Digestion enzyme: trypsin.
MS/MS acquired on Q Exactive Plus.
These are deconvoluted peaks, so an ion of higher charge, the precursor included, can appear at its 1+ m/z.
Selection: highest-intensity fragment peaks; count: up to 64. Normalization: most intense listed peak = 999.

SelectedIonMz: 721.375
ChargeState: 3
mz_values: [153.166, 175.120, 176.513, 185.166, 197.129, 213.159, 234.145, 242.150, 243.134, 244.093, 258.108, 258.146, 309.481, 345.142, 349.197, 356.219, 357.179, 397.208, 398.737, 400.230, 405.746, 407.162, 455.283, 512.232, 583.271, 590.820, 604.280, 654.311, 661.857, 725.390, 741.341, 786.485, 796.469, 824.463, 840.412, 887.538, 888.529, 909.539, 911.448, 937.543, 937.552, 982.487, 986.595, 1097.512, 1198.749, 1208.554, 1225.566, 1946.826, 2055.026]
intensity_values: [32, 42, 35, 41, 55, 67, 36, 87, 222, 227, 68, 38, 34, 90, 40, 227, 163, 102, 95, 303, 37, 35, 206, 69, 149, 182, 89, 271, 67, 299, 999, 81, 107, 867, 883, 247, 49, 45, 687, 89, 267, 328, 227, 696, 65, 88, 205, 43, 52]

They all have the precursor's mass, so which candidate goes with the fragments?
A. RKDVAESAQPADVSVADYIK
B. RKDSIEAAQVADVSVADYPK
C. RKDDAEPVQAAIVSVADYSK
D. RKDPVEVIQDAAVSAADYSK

D, peptide RKDPVEVIQDAAVSAADYSK. Matched b and y fragment ions: 1 for A, 1 for B, 6 for C and 17 for D.

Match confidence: firm
Ions assigned: 185.166: internal-VI-CO; 197.129: internal-PV; 213.159: internal-VI; 234.145: y2; 242.150: internal-IQ; 244.093: internal-QD; 258.108: internal-DAA; 258.146: internal-AVS; 345.142: internal-SAAD; 357.179: internal-IQD; 397.208: y3; 400.230: b3; 512.232: y4; 583.271: y5; 590.820: b10 2+; 604.280: y12-H2O 2+; 654.311: y6; 661.857: b12 2+; 725.390: b6; 741.341: y7; 796.469: a7; 824.463: b7; 840.412: y8; 911.448: y9; 937.543: b8; 982.487: y10; 1097.512: y11; 1208.554: y12-NH3; 1225.566: y12